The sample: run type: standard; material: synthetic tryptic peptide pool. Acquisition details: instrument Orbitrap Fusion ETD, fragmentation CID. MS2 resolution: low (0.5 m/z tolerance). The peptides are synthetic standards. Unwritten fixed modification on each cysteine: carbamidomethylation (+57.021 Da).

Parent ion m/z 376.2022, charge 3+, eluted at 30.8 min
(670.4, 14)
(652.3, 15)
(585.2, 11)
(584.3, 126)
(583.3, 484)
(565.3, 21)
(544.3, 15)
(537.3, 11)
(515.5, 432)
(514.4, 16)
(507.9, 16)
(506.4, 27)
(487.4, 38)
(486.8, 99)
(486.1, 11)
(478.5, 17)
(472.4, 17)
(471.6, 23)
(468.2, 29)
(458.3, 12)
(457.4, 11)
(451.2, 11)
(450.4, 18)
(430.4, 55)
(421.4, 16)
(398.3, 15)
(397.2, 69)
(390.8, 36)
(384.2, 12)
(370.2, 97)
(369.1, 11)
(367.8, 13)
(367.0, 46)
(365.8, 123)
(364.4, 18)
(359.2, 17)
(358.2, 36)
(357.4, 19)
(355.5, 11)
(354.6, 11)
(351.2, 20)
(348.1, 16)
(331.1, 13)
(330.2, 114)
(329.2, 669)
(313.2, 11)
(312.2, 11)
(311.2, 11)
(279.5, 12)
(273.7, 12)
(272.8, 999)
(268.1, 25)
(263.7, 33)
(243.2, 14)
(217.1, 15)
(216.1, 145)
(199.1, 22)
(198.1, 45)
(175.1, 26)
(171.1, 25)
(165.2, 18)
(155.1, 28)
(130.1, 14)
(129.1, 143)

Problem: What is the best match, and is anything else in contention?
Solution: PGLEADSKPGR (prob. 99%)

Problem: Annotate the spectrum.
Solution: 175.1: y1; 329.2: y3; 272.8: y5 2+; 365.8: y7 2+; 430.4: y8 2+; 486.8: y9 2+; 515.5: y10 2+; 155.1: b2; 268.1: b3; 397.2: b4; 468.2: b5; 583.3: b6; 263.7: y5-H2O 2+; 506.4: y10-H2O 2+; 565.3: b6-H2O; 390.8: b8-H2O 2+; 370.2: precursor-H2O 3+; 398.3: b4 isotope; 584.3: b6 isotope

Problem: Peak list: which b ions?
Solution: b2, b3, b4, b5 and b6.

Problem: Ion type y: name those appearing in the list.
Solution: y1, y3, y5, y7, y8, y9 and y10.

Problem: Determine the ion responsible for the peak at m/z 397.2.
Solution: Peak at m/z 397.2, assigned b4: the first 4 residues (PGLE), charge 1+.

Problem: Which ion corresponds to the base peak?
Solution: Peak m/z 272.8 -> y5 2+: the last 5 residues (SKPGR), charge 2+.